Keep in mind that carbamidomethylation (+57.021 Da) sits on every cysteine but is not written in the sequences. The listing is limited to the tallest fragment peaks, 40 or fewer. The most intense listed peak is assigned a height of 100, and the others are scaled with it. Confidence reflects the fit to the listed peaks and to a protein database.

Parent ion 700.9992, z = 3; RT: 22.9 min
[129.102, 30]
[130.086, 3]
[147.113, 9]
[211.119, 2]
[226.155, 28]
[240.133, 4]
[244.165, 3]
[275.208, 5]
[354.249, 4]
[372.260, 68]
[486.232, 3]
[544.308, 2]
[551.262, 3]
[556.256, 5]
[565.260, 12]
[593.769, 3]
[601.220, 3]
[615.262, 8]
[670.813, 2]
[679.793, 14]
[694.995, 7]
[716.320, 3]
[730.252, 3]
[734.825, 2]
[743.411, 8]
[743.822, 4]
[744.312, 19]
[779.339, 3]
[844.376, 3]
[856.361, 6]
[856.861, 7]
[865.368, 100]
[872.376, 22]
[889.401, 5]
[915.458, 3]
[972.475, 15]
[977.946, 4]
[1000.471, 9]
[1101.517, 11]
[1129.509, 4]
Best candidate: AREEEEQKEGGDGAAGDPKK
Probability: 99%
Modifications: none
Formula: C84H137N27O36
Calculated monoisotopic mass: 2099.9720 Da
Protein: 28 kDa heat- and acid-stable phosphoprotein (PDAP1, Q13442)
Location: 34-53
Residues the ladder does not order: A1-E4, G11-D12, G13-A14, G16-D17
Assignments: 865.368 b17++ | 372.260 y3+ | 129.102 y1-H2O+ | 226.155 PK internal | 872.376 b7+ | 744.312 b6+ | 972.475 y11+ | 679.793 b12++ | 565.260 b9++ | 1101.517 y12+ | 147.113 y1+ | 1000.471 b8+ | 743.411 y8+ | 694.995 precursor-H2O+++ | 856.861 b17-NH3++ | 856.361 b17-H2O++ | 556.256 b9-H2O++ | 275.208 y2+ | 354.249 y3-H2O+ | 977.946 b19++ | 743.822 b14++ | 1129.509 b9+ | 915.458 y10+ | 130.086 y1-NH3+ | 486.232 b4+ | 779.339 b15++ | 551.262 y12++ | 716.320 a6+ | 844.376 a7+ | 593.769 b10++ | 211.119 b2-NH3+ | 544.308 y5+ | 734.825 b14-H2O++

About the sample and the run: Material from Homo sapiens was analysed. HLA class I peptidomes were profiled by immunoprecipitation and LC-MS/MS across several cancer cell lines and primary fibroblasts to examine how protein abundance and turnover shape antigen presentation. Peptides from multiple allelic binding specificities were identified, and binding motifs were determined. The sample: strain: HCC1937; material: cells; extract: HLA class I bound peptides (immunoprecipitation); method: Q Exactive. How were the ions fragmented? By HCD.